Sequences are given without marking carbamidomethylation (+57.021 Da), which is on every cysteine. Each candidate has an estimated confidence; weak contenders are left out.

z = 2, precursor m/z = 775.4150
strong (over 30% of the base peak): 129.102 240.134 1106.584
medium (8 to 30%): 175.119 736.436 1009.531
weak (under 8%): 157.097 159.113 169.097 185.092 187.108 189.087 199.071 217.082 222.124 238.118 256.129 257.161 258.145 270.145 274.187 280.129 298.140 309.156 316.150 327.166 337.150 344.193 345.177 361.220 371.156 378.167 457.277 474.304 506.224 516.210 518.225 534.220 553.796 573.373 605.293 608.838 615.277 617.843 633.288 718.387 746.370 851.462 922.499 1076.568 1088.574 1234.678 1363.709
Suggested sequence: VSEKPSADYVLSVR (prob. 0.99)
Modifications: none
Calculated monoisotopic mass: 1548.8148 Da
Precursor error: +0.4 ppm
Intensity explained: 72%
Backbone bonds with an ion: 12 of 13
Residues whose order the peaks leave open: V1-S2
Interpreted peaks: 1106.58: y10, 240.13: internal-EK-H2O, 736.44: y6, 1009.53: y9, 175.12: y1, 169.10: b2-H2O, 371.16: internal-PSAD, 298.14: b3-H2O, 851.46: y7, 1088.57: y10-H2O, 922.50: y8, 187.11: b2, 534.22: internal-PSADY, 633.29: internal-PSADYV, 345.18: internal-SEK, 159.11: a2, 617.84: y11^2, 553.80: y10^2, 474.30: y4, 361.22: y3, 327.17: internal-SEK-H2O, 573.37: y5, 258.15: internal-EK, 1234.68: y11, 199.07: internal-SE-H2O, 217.08: internal-SE, 238.12: internal-PSA-H2O, 274.19: y2, 344.19: y3-NH3, 256.13: internal-PSA, 378.17: internal-DYV, 185.09: internal-PS, 189.09: internal-SE-CO, 457.28: y4-NH3, 157.10: internal-PS-CO, 608.84: y11-H2O^2, 257.16: y2-NH3, 316.15: b3

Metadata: Recorded for this sample: run type: standard. MS2 fragmentation method: HCD. No biological sample was used; the peptides were synthesised.